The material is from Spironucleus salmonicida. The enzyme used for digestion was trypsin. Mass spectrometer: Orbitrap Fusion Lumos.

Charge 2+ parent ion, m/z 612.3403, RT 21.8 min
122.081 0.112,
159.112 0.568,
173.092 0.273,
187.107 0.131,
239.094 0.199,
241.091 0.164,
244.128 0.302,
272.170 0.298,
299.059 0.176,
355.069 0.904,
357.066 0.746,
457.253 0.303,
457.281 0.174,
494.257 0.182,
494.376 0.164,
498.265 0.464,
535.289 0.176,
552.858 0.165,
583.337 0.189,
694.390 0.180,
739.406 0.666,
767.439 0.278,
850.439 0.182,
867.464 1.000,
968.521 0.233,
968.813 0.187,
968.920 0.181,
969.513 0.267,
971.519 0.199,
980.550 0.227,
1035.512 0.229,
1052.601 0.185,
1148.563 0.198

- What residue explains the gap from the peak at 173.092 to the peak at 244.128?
  It works out to 71.036, which fits alanine (A) (residue mass 71.037).

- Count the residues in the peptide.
  It has 11 residues.

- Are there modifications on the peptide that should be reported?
  No, none.

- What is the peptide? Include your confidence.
  1. TAAIQQLPEPR	0.99

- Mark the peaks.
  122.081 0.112 unassigned,
159.112 0.568 unassigned,
173.092 0.273 b2,
187.107 0.131 unassigned,
239.094 0.199 unassigned,
241.091 0.164 unassigned,
244.128 0.302 b3,
272.170 0.298 y2,
299.059 0.176 unassigned,
355.069 0.904 unassigned,
357.066 0.746 unassigned,
457.253 0.303 unassigned,
457.281 0.174 unassigned,
494.257 0.182 unassigned,
494.376 0.164 unassigned,
498.265 0.464 y4,
535.289 0.176 unassigned,
552.858 0.165 unassigned,
583.337 0.189 unassigned,
694.390 0.180 unassigned,
739.406 0.666 y6,
767.439 0.278 unassigned,
850.439 0.182 y7-17,
867.464 1.000 y7,
968.521 0.233 unassigned,
968.813 0.187 unassigned,
968.920 0.181 unassigned,
969.513 0.267 unassigned,
971.519 0.199 unassigned,
980.550 0.227 y8,
1035.512 0.229 unassigned,
1052.601 0.185 unassigned,
1148.563 0.198 unassigned

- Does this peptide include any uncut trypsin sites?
  Zero.

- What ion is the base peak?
  The ion observed at m/z 867.464 is y7. It represents the last 7 residues (QQLPEPR), charge 1+.

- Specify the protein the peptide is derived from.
  CS domain-containing protein (SS50377_12625, V6LRM2), residues 165 to 175 (other genes whose proteins hold it: 2).